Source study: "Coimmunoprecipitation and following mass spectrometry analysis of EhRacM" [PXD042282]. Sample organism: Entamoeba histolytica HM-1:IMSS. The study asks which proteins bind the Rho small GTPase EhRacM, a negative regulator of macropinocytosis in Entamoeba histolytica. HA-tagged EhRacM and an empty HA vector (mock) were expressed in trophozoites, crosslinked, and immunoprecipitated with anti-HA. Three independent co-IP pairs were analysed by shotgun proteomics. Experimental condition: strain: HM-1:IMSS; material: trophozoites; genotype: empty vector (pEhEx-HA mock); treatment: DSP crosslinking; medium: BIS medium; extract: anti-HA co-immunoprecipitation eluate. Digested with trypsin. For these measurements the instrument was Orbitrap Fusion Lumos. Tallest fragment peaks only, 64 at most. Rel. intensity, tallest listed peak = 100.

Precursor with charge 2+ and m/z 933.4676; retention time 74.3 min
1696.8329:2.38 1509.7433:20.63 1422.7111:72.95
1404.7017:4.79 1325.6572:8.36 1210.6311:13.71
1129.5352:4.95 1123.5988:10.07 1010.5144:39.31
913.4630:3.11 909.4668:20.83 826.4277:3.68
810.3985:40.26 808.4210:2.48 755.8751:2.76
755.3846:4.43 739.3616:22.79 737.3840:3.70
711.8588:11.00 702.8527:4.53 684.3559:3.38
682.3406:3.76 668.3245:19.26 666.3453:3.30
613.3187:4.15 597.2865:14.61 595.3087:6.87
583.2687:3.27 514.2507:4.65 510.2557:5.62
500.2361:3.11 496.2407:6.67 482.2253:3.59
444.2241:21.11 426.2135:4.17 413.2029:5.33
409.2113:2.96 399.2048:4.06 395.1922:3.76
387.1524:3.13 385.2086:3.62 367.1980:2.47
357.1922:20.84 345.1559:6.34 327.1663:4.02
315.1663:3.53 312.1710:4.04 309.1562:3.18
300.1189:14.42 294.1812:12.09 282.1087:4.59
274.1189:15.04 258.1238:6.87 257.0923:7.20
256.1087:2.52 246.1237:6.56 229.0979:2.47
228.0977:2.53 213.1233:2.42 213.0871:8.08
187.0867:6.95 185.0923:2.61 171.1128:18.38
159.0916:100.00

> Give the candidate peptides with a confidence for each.
VAWSPDSLTVAAASTDFK (near certain)

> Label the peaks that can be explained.
159.0916 (Imm-W), 171.1128 (b2), 185.0923 (int SP), 213.0871 (int PD), 246.1237 (int WS-CO), 256.1087 (int WS-H2O), 258.1238 (int AW), 274.1189 (int WS), 282.1087 (int SPD-H2O), 294.1812 (y2), 300.1189 (int SPD), 345.1559 (int AWS), 357.1922 (b3), 387.1524 (int SPDS), 409.2113 (y3), 413.2029 (int PDSL), 426.2135 (b4-H2O), 444.2241 (b4), 510.2557 (y4), 514.2507 (int PDSLT), 597.2865 (y5), 613.3187 (int PDSLTV), 668.3245 (y6), 702.8527 (y14-H2O++), 711.8588 (y14++), 739.3616 (y7), 810.3985 (y8), 909.4668 (y9), 1010.5144 (y10), 1123.5988 (y11), 1210.6311 (y12), 1325.6572 (y13), 1404.7017 (y14-H2O), 1422.7111 (y14), 1509.7433 (y15)

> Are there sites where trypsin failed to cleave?
Zero missed sites.

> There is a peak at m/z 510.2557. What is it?
mz=510.2557; ion=y4; description=the last 4 residues (TDFK), charge 1+

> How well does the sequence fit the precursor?
Theoretical m/z = 933.4676, thus error = 0.0 ppm.

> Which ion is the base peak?
m/z 159.0916 corresponds to Imm-W, i.e. the immonium ion of tryptophan.